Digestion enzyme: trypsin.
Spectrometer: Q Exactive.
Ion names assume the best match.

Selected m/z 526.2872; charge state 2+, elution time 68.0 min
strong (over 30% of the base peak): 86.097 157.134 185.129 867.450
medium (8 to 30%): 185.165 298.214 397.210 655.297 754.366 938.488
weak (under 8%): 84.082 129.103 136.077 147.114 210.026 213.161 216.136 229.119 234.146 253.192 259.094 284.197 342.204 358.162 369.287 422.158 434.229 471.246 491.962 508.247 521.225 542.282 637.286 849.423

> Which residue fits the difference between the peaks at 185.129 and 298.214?
The spacing of 113.085 matches leucine or isoleucine (L/I), whose residue mass is 113.084.

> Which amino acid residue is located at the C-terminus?
It is lysine (K).

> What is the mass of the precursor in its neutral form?
1050.560 Da, where the mass equals 2 times (m/z − 1.00728).

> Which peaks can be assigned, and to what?
ion	m/z
imm. K-NH3	84.082
imm. L/I	86.097
y1-H2O	129.103
imm. Y	136.077
y1	147.114
a2	157.134
b2	185.129
LV-CO internal	185.165
LV internal	213.161
y2-H2O	216.136
VE internal	229.119
y2	234.146
EE internal	259.094
ALV internal	284.197
b3	298.214
LVE internal	342.204
VEE internal	358.162
y3	397.210
EEY internal	422.158
y7 2+	434.229
LVEE internal	471.246
y4-H2O	508.247
VEEY internal	521.225
y5-H2O	637.286
y5	655.297
y6	754.366
y7	867.450
y8	938.488

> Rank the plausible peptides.
IALVEEYSK [secure]

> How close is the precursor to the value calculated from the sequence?
The calculated m/z is 526.2871, so the error is +0.1 ppm.

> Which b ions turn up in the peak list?
b2 and b3.

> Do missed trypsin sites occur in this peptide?
None were missed.

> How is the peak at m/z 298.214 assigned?
m/z 298.214 is identified as b3, representing the first 3 residues (IAL), charge 1+.